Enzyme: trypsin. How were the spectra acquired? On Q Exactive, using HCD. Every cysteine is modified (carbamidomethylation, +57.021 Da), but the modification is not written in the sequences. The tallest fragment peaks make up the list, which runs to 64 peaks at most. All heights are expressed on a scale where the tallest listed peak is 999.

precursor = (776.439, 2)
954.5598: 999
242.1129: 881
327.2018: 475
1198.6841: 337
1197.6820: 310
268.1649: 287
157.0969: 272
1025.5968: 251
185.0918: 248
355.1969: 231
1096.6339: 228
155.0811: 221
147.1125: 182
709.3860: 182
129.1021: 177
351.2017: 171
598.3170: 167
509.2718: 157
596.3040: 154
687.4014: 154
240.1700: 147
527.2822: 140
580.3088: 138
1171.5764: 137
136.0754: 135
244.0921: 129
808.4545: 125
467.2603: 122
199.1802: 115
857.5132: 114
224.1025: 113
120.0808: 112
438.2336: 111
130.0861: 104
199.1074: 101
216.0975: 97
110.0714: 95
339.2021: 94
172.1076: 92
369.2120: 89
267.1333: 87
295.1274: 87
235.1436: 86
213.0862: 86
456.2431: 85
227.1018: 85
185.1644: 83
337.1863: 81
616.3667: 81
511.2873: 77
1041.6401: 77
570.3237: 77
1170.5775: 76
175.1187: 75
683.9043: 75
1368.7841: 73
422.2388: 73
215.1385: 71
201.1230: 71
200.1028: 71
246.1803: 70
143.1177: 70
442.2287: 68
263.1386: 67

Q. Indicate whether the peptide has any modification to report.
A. No, none.

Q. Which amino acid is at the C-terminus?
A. Lysine (K)

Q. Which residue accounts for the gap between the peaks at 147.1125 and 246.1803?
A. The step is 99.0678; valine (V) has residue mass 99.0684 and matches it.

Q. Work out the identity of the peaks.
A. 129.10: y1-H2O, 130.09: y1-NH3, 147.11: y1, 155.08: int PG, 157.10: a2, 172.11: int AQ-CO, 185.09: b2, 200.10: int AQ, 215.14: int LT, 224.10: b3-H2O, 242.11: b3, 246.18: y2, 268.16: int PGL, 327.20: a4, 337.19: b4-H2O, 339.20: int APGI, 355.20: b4, 369.21: int PGLT, 438.23: b5-H2O, 442.23: int IAQE, 456.24: b5, 467.26: int PGIAQ, 509.27: b6-H2O, 511.29: int PGLTAA, 527.28: b6, 570.32: a7, 580.31: b7-H2O, 596.30: int PGIAQE, 598.32: b7, 616.37: y5, 687.40: y6, 857.51: y8, 954.56: y9, 1025.60: y10, 1096.63: y11, 1197.68: y12, 1198.68: y12 13C

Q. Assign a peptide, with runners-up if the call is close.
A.
* SPGLTAAPGIAQELVK, probability 0.99

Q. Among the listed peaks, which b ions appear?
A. b2, b3, b4, b5, b6 and b7.